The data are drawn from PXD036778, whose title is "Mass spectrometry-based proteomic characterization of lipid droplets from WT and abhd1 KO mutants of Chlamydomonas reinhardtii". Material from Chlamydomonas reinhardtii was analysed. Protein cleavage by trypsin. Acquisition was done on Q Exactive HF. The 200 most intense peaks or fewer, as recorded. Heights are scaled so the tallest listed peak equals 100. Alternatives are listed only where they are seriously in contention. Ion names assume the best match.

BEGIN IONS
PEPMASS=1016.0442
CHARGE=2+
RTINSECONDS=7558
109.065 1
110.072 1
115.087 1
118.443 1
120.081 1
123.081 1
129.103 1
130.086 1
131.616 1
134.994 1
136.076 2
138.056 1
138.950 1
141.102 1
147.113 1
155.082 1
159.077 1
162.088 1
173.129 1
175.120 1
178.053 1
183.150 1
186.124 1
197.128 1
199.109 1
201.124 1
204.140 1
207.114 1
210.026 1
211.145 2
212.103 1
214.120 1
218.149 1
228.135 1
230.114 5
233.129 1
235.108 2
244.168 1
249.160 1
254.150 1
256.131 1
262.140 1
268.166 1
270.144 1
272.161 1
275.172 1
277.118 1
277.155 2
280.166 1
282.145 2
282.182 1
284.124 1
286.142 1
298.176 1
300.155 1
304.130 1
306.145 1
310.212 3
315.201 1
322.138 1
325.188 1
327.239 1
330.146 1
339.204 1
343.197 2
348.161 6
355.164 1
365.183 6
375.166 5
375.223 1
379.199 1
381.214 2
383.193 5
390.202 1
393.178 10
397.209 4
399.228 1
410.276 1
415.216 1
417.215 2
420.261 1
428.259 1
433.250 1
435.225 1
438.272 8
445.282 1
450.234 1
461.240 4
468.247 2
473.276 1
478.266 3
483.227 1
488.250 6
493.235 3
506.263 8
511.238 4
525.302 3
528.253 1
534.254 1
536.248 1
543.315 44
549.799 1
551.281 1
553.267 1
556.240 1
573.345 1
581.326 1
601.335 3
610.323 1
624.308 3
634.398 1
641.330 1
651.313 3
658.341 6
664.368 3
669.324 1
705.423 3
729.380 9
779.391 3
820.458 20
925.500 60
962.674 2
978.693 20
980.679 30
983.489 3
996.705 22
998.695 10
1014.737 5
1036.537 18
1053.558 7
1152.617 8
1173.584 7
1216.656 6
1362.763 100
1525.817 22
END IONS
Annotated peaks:
m/z 147.11: y1
m/z 262.14: y2
m/z 375.22: y3
m/z 543.32: y5
m/z 658.34: y6
m/z 729.38: y7
m/z 925.50: y9
m/z 1053.56: y10
m/z 1152.62: y11
m/z 1362.76: y13
m/z 1525.82: y14
m/z 159.08: b2
m/z 230.11: b3
m/z 393.18: b4
m/z 506.26: b5
m/z 669.32: b6
m/z 129.10: y1-H2O
m/z 130.09: y1-NH3
m/z 525.30: y5-H2O
m/z 1036.54: y10-NH3
m/z 212.10: b3-H2O
m/z 375.17: b4-H2O
m/z 488.25: b5-H2O
m/z 651.31: b6-H2O
m/z 365.18: a4
m/z 478.27: a5
m/z 641.33: a6
m/z 183.15: PL-CO internal
m/z 197.13: PV internal
m/z 207.11: AY-CO internal
m/z 211.15: PL internal
m/z 228.14: VQ internal
m/z 235.11: AY internal
m/z 249.16: YL-CO internal
m/z 268.17: PVA internal
m/z 277.16: YL internal
m/z 282.18: PAL internal
m/z 284.12: ADP internal
m/z 286.14: VAD internal
m/z 300.16: ALD internal
m/z 306.15: AAY internal
m/z 310.21: PLV internal
m/z 325.19: VQP internal
m/z 355.16: ADPA internal
m/z 383.19: PVAD internal
m/z 397.21: DPAL internal
m/z 438.27: PLVQ internal
m/z 473.28: YPLV internal
m/z 551.28: PVADPA internal
m/z 136.08: imm. Y
Sequence: SAAYLYPLVQPVADPALDK
How sure: confident
Molecular formula: C95H147N21O28
Theoretical neutral mass: 2030.0724 Da
Error: +0.7 ppm
Bonds covered: 14 of 18
Protein: Uncharacterized protein (CHLRE_09g405500v5, A0A2K3DF70)
Taxon: Chlamydomonas reinhardtii
Specificity: one end was not made by the enzyme
Order taken from the database: S1-A2, P7-L8, P11-V12, P15-A16